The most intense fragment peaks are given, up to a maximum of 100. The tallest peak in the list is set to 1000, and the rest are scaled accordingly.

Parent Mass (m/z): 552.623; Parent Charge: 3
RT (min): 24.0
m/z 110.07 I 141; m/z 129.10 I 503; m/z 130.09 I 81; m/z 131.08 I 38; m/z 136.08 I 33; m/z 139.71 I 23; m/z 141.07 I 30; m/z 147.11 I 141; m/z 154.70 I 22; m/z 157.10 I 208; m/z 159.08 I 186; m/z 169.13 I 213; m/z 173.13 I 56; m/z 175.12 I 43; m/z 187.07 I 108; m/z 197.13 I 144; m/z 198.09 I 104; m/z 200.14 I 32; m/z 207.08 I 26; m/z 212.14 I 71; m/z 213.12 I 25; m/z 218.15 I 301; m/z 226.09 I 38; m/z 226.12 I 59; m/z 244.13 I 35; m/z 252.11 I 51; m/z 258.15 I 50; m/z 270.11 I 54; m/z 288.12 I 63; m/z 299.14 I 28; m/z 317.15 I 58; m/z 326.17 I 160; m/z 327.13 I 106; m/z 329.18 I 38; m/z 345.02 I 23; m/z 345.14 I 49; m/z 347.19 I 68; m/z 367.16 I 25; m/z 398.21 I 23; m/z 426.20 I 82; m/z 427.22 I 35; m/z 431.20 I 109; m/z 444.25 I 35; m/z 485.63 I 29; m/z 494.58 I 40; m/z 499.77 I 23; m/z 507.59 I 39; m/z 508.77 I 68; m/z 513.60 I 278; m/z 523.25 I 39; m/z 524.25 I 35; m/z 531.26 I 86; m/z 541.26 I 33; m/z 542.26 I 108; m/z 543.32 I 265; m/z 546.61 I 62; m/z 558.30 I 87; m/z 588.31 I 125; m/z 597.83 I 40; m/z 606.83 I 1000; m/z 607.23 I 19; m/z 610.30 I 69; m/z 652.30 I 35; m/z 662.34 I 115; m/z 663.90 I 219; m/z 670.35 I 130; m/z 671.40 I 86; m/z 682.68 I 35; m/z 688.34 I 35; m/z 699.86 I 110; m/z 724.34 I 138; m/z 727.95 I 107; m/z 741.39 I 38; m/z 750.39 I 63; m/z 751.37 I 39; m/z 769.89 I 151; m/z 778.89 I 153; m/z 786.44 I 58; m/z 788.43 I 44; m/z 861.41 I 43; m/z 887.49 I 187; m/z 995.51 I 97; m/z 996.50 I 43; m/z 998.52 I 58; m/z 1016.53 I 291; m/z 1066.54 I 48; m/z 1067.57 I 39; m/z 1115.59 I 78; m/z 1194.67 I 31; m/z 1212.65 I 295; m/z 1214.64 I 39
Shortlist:
* VGTGEPVETDKPVEAK - 99%
Calculated mass: 1654.8414 Da | Share of listed intensity explained: 67% | Backbone bonds with an ion: 13 of 15 | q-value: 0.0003 | Taxon: Pogona vitticeps | Measured neutral mass: 1654.847 Da | Order taken from the database: G4-E5, P12-V13
Assignments:
  147.11 y1
  218.15 y2
  347.19 y3
  543.32 y5
  671.40 y6
  786.44 y7
  887.49 y8
  444.25 y8^2+
  1016.53 y9
  508.77 y9^2+
  1115.59 y10
  558.30 y10^2+
  1212.65 y11
  606.83 y11^2+
  699.86 y13^2+
  750.39 y14^2+
  778.89 y15^2+
  157.10 b2
  258.15 b3
  541.26 b6
  130.09 y1-NH3
  200.14 y2-H2O
  329.18 y3-H2O
  998.52 y9-H2O
  499.77 y9-H2O^2+
  597.83 y11-H2O^2+
  662.34 y12-H2O^2+
  741.39 y14-H2O^2+
  769.89 y15-H2O^2+
  426.20 b5-H2O
  523.25 b6-H2O
  751.37 b8-H2O
  129.10 a2
  546.61 p-H2O^3+
  131.08 GT-CO internal
  141.07 GT-H2O internal
  159.08 GT internal
  169.13 PV-CO internal
  187.07 GE internal
  197.13 PV internal
  244.13 DK internal
  270.11 TGE-H2O internal
  288.12 TGE internal
  326.17 EPV internal
  345.14 GTGE internal
  427.22 PVET internal

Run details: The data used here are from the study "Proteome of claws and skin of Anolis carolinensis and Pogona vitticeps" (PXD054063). The study's record names Anolis carolinensis and Pogona vitticeps. Sample details: material: back skin. Protease for the digest: trypsin. Setup: Orbitrap Exploris 480, HCD.